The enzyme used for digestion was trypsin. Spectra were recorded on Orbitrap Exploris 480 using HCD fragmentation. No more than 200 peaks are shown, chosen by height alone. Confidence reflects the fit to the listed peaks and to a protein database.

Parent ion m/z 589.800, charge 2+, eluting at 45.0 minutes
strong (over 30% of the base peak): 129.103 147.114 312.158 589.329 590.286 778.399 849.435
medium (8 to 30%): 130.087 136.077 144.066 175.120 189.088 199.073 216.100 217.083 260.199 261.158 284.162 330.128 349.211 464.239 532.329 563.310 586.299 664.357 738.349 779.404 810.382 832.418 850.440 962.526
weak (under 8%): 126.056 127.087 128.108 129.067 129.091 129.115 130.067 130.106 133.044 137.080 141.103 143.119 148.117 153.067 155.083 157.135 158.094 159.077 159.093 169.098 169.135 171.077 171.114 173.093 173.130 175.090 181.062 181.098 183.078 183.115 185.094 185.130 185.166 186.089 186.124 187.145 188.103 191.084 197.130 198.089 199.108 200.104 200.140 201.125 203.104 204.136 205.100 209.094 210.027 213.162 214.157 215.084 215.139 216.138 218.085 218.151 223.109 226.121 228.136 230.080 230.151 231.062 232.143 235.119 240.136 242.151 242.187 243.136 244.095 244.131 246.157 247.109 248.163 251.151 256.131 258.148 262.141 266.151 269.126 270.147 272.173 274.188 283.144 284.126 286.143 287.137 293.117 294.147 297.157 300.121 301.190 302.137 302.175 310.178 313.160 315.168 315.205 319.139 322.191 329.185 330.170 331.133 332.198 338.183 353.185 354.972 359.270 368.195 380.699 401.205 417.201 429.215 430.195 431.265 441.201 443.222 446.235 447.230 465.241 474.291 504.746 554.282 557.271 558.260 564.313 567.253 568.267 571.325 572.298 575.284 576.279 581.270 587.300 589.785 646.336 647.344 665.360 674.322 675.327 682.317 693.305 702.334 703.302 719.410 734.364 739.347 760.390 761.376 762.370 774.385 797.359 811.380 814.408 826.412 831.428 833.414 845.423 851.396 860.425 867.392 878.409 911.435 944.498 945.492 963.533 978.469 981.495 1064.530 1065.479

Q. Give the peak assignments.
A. y1 +K at 147.114, y2 +T at 248.163, y3 +T at 349.211, y4 +D at 464.239, y5 +V at 563.310, y6 +T at 664.357, y7 +N at 778.399, y8 +A at 849.435, y9 +L at 962.526, b2 +DT at 217.083, b3 +L at 330.170, b4 +A at 401.205, y1-H2O at 129.103, y1-NH3 at 130.087, y2-H2O at 230.151, y7-H2O at 760.390, y7-NH3 at 761.376, y7-H2O++ at 380.699, y8-H2O at 831.428, y8-NH3 at 832.418, y9-NH3 at 945.492, b2-H2O at 199.073, b3-H2O at 312.158, a2 at 189.088, a3 at 302.175, internal LA-CO at 157.135, internal AN-CO at 158.094, internal TV-CO at 173.130, internal TV-H2O at 183.115, internal TT-H2O at 185.094, internal LA at 185.130, internal AN at 186.089, internal TL-CO at 187.145, internal NT-CO at 188.103, internal TL-H2O at 197.130, internal NT-H2O at 198.089, internal TV at 201.125, internal TT at 203.104, internal TL at 215.139, internal NT at 216.100, internal ANT-H2O at 269.126, internal ANT at 287.137, internal NTV-H2O at 297.157, internal NTV at 315.168, internal TVDT at 417.201, internal NTVD at 430.195, y1 M+1 at 148.117, b2 M+1 at 218.085, b3-H2O M+1 at 313.160, y4 M+1 at 465.241, y5 M+1 at 564.313, y6 M+1 at 665.360, y7 M+1 at 779.404, y8-NH3 M+1 at 833.414, y8 M+1 at 850.440, y9 M+1 at 963.533

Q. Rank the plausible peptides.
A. DTLANTVDTTK (confidence 99%)

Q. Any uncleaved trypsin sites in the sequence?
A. Zero.

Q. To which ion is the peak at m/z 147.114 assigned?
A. m/z 147.114, ion y1, the last residue (K), charge 1+.